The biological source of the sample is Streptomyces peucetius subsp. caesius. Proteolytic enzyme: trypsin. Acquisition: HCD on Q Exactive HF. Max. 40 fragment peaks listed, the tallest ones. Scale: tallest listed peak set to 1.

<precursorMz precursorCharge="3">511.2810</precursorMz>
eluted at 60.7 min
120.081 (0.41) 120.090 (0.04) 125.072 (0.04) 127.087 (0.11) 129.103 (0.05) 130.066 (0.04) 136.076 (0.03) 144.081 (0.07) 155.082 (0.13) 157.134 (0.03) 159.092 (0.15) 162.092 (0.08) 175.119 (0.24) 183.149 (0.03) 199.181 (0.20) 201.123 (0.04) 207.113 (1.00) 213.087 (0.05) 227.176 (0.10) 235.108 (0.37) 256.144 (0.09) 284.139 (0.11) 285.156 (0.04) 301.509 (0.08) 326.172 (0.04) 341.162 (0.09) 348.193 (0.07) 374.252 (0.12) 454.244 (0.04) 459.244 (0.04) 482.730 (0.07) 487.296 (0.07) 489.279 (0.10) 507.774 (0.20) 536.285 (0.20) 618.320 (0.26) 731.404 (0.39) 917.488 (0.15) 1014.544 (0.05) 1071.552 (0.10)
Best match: SFLLGPWLEDAKR - firm, 99%
PTMs: none; Elemental formula: C72H110N18O19; Monoisotopic mass: 1530.8195 Da; Mass error: +1.1 ppm; Share of listed intensity explained: 86%; Neutral mass: 1530.821 Da
Identified fragments:
m/z 175.119: y1
m/z 374.252: y3
m/z 489.279: y4
m/z 618.320: y5
m/z 731.404: y6
m/z 917.488: y7
m/z 459.244: y7²⁺
m/z 1014.544: y8
m/z 507.774: y8²⁺
m/z 1071.552: y9
m/z 536.285: y9²⁺
m/z 235.108: b2
m/z 348.193: b3
m/z 207.113: a2
m/z 127.087: internal GP-CO
m/z 155.082: internal GP
m/z 199.181: internal LL-CO
m/z 227.176: internal LL
m/z 256.144: internal PW-CO
m/z 284.139: internal PW
m/z 341.162: internal GPW
m/z 454.244: internal LGPW
m/z 120.081: imm. F
m/z 159.092: imm. W